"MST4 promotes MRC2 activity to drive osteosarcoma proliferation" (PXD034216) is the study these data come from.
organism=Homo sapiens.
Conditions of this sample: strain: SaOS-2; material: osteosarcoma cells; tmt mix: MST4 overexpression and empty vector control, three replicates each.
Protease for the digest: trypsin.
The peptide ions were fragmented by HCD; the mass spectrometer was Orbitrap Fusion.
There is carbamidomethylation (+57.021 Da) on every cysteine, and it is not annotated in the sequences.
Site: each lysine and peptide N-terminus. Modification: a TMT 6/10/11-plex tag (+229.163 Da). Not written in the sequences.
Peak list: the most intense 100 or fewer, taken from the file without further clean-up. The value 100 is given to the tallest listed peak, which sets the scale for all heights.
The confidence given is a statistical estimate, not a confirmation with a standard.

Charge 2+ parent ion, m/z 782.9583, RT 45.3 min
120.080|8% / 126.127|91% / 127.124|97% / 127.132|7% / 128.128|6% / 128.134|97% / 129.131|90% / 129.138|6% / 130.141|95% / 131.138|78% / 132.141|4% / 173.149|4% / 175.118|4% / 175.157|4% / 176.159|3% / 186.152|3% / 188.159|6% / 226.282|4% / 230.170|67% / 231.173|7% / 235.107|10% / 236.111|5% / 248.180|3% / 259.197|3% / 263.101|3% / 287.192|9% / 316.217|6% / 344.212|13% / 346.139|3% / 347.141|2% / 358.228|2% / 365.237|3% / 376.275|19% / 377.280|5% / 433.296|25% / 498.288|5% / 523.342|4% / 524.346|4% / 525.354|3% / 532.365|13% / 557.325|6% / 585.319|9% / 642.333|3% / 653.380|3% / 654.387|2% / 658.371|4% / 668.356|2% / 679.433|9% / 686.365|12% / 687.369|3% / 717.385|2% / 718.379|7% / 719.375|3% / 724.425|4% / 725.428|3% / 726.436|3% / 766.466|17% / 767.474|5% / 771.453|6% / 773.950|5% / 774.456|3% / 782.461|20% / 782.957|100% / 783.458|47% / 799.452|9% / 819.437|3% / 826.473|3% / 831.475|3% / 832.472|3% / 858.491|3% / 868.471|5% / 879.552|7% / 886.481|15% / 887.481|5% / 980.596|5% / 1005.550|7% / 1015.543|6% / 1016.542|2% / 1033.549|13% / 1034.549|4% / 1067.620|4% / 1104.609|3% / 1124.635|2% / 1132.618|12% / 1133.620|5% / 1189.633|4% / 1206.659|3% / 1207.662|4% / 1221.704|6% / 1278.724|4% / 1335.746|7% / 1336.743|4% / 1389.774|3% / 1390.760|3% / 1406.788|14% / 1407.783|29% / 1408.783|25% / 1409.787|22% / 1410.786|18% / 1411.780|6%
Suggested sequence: GGPGSTLSFVGK
Confidence: 99%
Close rivals: none
Calculated monoisotopic mass: 1563.9026 Da
Matched intensity: 81%
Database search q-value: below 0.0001
Protein: Telomerase RNA component interacting RNase (TRIR, Q9BQ61)
Position in protein: 107-118
Protein's organism: Homo sapiens
Neutral mass: 1563.902 Da
Stretches of unproven order: P3-G4
Ions assigned:
- 376.275: y1 +K
- 433.296: y2 +G
- 532.365: y3 +V
- 679.433: y4 +F
- 766.466: y5 +S
- 879.552: y6 +L
- 980.596: y7 +T
- 1067.620: y8 +S
- 1221.704: y10 +PG
- 1278.724: y11 +G
- 287.192: b1 +G
- 344.212: b2 +G
- 498.288: b4 +PG
- 585.319: b5 +S
- 686.365: b6 +T
- 799.452: b7 +L
- 886.481: b8 +S
- 1033.549: b9 +F
- 1132.618: b10 +V
- 1189.633: b11 +G
- 668.356: b6-H2O
- 868.471: b8-H2O
- 1015.543: b9-H2O
- 259.197: a1
- 316.217: a2
- 557.325: a5
- 658.371: a6
- 771.453: a7
- 858.491: a8
- 1005.550: a9
- 773.950: p-H2O++
- 782.957: p++
- 235.107: int(SF)
- 120.080: Imm-F
- 230.170: whole tag
- 126.127: tag reporter
- 127.124: tag reporter
- 127.132: tag reporter
- 128.128: tag reporter
- 128.134: tag reporter
- 129.131: tag reporter
- 129.138: tag reporter
- 130.141: tag reporter
- 131.138: tag reporter
- 132.141: tag reporter isotope
- 231.173: whole tag isotope
- 377.280: y1 isotope
- 687.369: b6 isotope
- 767.474: y5 isotope
- 774.456: p-H2O++ isotope
- 783.458: p++ isotope
- 887.481: b8 isotope
- 1016.542: b9-H2O isotope
- 1034.549: b9 isotope
- 1133.620: b10 isotope